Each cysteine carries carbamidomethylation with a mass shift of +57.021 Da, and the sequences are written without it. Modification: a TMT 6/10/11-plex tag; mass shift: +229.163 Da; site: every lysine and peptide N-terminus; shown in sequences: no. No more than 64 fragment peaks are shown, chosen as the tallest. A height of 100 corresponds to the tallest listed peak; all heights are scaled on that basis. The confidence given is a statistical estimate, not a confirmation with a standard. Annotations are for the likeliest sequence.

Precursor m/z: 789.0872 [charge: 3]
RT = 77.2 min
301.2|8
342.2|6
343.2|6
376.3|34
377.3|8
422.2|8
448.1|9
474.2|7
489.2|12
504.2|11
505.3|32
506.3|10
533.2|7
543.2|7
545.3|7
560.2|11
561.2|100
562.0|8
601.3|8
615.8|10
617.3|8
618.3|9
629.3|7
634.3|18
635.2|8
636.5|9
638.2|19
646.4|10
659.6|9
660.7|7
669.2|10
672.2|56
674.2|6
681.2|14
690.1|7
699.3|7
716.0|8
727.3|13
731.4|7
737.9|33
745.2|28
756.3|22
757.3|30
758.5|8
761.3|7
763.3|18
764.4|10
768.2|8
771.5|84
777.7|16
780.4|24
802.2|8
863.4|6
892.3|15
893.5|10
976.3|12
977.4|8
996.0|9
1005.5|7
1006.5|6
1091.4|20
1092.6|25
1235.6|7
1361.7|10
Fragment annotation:
* 376.3 = y1
* 505.3 = y2
* 634.3 = y3
* 763.3 = y4
* 892.3 = y5
* 1005.5 = y6
* 638.2 = y9++
* 863.4 = b5
* 976.3 = b6
* 1091.4 = b7
* 681.2 = b10++
* 737.9 = b11++
* 802.2 = b12++
* 617.3 = y3-NH3
* 745.2 = y4-H2O
* 636.5 = b9-H2O++
* 672.2 = b10-H2O++
* 377.3 = y1 isotope
* 635.2 = y3 isotope
* 764.4 = y4 isotope
* 893.5 = y5 isotope
* 977.4 = b6 isotope
Best candidate: LYDLELDPTALEEEEK - 99%
Chemical formula: C100[13C]8H171N19[15N]2O37
Theoretical neutral mass: 2364.2354 Da
Mass error: +1.9 ppm
Taxon: Homo sapiens
Measured neutral mass: 2364.240 Da
Residues whose order the peaks leave open: L1-E5, P8-A10

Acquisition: Sample origin: Homo sapiens. Conditions of this sample: material: cells (streptavidin-enriched proximity-labeled proteins); genotype: doxycycline-inducible AT1R-APEX overexpression; extract: biotin-streptavidin enrichment; method: TMT multiplexed labeling, Orbitrap. The digest was prepared with trypsin. Fragmented by CID. Expect fragment mass errors of up to 0.5 m/z.